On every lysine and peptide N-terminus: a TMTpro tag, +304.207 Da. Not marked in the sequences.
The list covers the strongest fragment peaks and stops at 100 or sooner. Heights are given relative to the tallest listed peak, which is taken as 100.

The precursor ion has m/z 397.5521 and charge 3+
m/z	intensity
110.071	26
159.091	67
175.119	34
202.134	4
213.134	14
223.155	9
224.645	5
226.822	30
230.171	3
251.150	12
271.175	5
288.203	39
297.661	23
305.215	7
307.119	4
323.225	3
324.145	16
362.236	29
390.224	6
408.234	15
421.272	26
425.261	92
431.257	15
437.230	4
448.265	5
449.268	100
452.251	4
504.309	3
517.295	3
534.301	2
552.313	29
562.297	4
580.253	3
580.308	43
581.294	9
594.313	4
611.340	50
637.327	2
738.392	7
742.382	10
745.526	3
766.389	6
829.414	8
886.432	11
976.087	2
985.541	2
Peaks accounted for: 110.071 immonium H, 159.091 immonium W, 175.119 y1, 213.134 y3^2+, 223.155 int HI-CO, 251.150 int HI, 271.175 y2-NH3, 288.203 y2, 297.661 y4-NH3^2+, 305.215 whole tag, 324.145 int WH, 362.236 b1, 408.234 y3-NH3, 421.272 a2, 425.261 y3, 431.257 b2-H2O, 437.230 int WHI, 449.268 b2, 552.313 a3, 562.297 b3-H2O, 580.308 b3, 594.313 y4-NH3, 611.340 y4, 738.392 a4, 742.382 y5, 766.389 b4, 829.414 y6
Proposed peptides:
1) GSMWHIR [99%]
Mods: only the fixed ones
Chemical formula: C47[13C]7H84N14[15N]2O12S
Calculated monoisotopic mass: 1189.6351 Da
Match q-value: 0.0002
Measured neutral mass: 1189.634 Da

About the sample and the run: For digestion, trypsin was used. Analysis was carried out on Orbitrap Fusion Lumos.